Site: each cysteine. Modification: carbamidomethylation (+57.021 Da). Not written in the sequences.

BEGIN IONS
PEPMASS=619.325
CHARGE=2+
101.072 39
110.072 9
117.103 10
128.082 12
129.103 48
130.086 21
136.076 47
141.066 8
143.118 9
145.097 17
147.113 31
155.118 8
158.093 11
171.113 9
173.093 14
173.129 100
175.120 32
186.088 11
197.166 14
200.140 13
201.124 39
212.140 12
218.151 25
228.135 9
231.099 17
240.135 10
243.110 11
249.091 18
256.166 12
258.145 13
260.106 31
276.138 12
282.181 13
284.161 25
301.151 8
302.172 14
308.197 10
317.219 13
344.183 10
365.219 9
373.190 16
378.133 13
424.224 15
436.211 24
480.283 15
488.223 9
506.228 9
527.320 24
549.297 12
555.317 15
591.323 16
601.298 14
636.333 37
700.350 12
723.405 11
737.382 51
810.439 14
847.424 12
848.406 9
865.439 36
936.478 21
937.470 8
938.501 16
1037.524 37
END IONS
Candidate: SITAQTSLSSSR
How sure: 99%
Lower-ranked matches: n/a
Elemental formula: C49H88N16O21
Matched intensity: 40%
Cleavages seen: 7 of 11
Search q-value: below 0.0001
From protein: Uncharacterized protein (NCU00074, Q7RX76)
Taxon: Neurospora crassa
Measured neutral mass: 1236.635 Da
What each peak is: 101.072: imm. Q, 158.093: y1-NH3, 173.129: a2, 175.120: y1, 201.124: b2, 284.161: b3-H2O, 301.151: TAQ internal, 302.172: b3, 549.297: y5, 636.333: y6, 737.382: y7, 847.424: y8-H2O, 848.406: y8-NH3, 865.439: y8, 936.478: y9, 1037.524: y10

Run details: Sample: Neurospora crassa. Recorded for this sample: strain: FGSC 2489; genotype: wild type; medium: Vogel's salts, pre-grown on 2% sucrose; treatment: D-xylose; dose: 2 mM; time: 2 minute. Proteolysis: trypsin. The instrument was Q Exactive.